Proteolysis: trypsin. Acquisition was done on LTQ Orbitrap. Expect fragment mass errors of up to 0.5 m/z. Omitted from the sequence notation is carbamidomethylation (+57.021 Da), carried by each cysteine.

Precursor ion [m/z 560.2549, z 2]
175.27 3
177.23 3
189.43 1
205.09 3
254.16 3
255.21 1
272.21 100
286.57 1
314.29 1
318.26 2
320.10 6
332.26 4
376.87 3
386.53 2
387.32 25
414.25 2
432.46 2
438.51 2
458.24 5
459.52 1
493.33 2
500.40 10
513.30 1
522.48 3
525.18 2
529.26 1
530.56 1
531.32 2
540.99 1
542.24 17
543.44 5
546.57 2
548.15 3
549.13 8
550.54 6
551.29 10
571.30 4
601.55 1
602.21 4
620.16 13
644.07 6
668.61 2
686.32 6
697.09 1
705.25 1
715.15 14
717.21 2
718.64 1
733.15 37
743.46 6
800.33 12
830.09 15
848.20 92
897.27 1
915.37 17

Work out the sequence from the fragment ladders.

The precursor appears at m/z 560.2549 with charge 2+; its neutral mass is 1118.495 Da.

y ions read from the C-terminal end; the starting point is water plus a proton (19.018):
y1 175.27: +156.25 = R
y2 272.21: +96.94 = P
y3 387.32: +115.11 = D
y4 500.40: +113.08 = L/I
y5 571.30: +70.90 = A
y6 686.32: +115.02 = D
y7 743.46: +57.14 = G
y8 800.33: +56.87 = G
y9 915.37: +115.04 = D
From: last y ion; to: whole peptide (MH+); difference: 204.13 = maybe F + G, or G + M(+15.99); order not shown

Take a proton (1.007) as the start and read the b series from the N-terminus:
b2 205.09: +204.08 = maybe F + G, or G + M(+15.99); order not shown
b3 320.10: +115.01 = D
b(n) 549.13: +229.03 = maybe D + N, or K/Q + T; order not shown
b(n) 620.16: +71.03 = A
b(n) 733.15: +112.99 = L/I
b(n) 848.20: +115.05 = D
Going from the last b ion to the whole peptide (MH+ minus water): 253.29 = maybe P + R; order not shown

Putting the steps together: [204.08 Da]DGGDALDPR. This is not a full sequence. L = Leu or Ile.

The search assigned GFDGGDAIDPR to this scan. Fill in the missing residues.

GF accounts for the 204.08 gap (calc. 204.090).
Calculated mass 1118.499 Da; observed 1118.495 Da.

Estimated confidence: very high, 99%
Peak identities: 175.27 y1; 272.21 y2; 387.32 y3; 500.40 y4; 571.30 y5; 686.32 y6; 743.46 y7; 800.33 y8; 915.37 y9; 458.24 y9 2+; 205.09 b2; 320.10 b3; 549.13 b6; 620.16 b7; 733.15 b8; 848.20 b9; 254.16 y2-H2O; 602.21 b7-H2O; 715.15 b8-H2O; 551.29 precursor-H2O 2+